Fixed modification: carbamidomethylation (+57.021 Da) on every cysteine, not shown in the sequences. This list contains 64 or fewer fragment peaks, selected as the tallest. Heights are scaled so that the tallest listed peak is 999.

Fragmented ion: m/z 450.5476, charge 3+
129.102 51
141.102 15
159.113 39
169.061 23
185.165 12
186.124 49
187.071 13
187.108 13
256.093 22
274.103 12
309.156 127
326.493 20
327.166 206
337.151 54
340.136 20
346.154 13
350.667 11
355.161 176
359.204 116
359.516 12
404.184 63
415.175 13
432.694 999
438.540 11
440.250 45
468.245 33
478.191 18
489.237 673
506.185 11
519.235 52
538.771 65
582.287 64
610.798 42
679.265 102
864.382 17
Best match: EGSVIGKCCPSR, 0.99
Chemical formula: C53H92N18O19S2; Theoretical neutral mass: 1348.6228 Da; Observed mass: 1348.621 Da
Ions assigned: y3 = 359.204, y4 = 519.235, y5 = 679.265, y5 2+ = 340.136, y6 2+ = 404.184, y7 = 864.382, y7 2+ = 432.694, y8 2+ = 489.237, y9 2+ = 538.771, y9 3+ = 359.516, y10 2+ = 582.287, y11 2+ = 610.798, b2 = 187.071, b3 = 274.103, b2-H2O = 169.061, b3-H2O = 256.093, b4-H2O = 355.161, b5-H2O = 468.245, SV-CO internal = 159.113, GK internal = 186.124, SV internal = 187.108, GKC internal = 346.154, GKCC internal = 506.185

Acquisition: Recorded for this sample: run type: standard. Fragment ions were generated by HCD. Source: synthetic peptides.